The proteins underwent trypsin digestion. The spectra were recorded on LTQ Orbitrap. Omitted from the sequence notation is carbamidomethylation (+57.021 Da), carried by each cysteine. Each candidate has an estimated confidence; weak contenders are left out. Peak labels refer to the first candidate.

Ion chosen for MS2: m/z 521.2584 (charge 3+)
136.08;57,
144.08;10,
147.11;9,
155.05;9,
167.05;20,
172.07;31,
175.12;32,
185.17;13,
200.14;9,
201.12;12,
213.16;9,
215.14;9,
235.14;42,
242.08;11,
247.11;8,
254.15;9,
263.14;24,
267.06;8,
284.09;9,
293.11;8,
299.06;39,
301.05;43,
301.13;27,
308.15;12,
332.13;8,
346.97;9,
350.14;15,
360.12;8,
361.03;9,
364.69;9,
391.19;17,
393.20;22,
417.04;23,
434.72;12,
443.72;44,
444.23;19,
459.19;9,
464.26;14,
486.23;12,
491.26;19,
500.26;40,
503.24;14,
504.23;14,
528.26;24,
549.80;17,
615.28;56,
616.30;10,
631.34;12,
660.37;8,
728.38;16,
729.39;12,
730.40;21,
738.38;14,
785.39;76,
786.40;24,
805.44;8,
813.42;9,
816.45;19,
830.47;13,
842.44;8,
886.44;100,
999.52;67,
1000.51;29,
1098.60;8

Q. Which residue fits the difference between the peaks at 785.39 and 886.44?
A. With a residue mass of 101.05, threonine (T) matches the gap of 101.05.

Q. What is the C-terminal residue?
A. R = arginine.

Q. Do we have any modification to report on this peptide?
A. No, none.

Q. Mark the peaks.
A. 175.12 -> y1 +R | 391.19 -> y3 +TD | 528.26 -> y4 +H | 615.28 -> y5 +S | 308.15 -> y5++ | 728.38 -> y6 +L | 364.69 -> y6++ | 785.39 -> y7 +G | 393.20 -> y7++ | 886.44 -> y8 +T | 443.72 -> y8++ | 999.52 -> y9 +L | 500.26 -> y9++ | 1098.60 -> y10 +V | 549.80 -> y10++ | 631.34 -> y11++ +Y | 172.07 -> b2 +NG | 434.72 -> y8-H2O++ | 491.26 -> y9-H2O++ | 155.05 -> b2-NH3 | 284.09 -> b3-NH3 | 144.08 -> a2 | 185.17 -> internal VL-CO | 201.12 -> internal LS | 213.16 -> internal VL | 235.14 -> internal YV-CO | 263.14 -> internal YV | 293.11 -> internal EY | 332.13 -> internal GEY-H2O | 350.14 -> internal GEY | 136.08 -> immonium Y

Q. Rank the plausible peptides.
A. NGEYVLTGLSHTDR, 99%

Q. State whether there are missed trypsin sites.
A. Zero missed sites.

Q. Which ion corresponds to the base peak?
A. m/z 886.44 corresponds to y8, i.e. the last 8 residues (TGLSHTDR), charge 1+.

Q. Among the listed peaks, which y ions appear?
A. y1, y3, y4, y5, y6, y7, y8, y9, y10 and y11.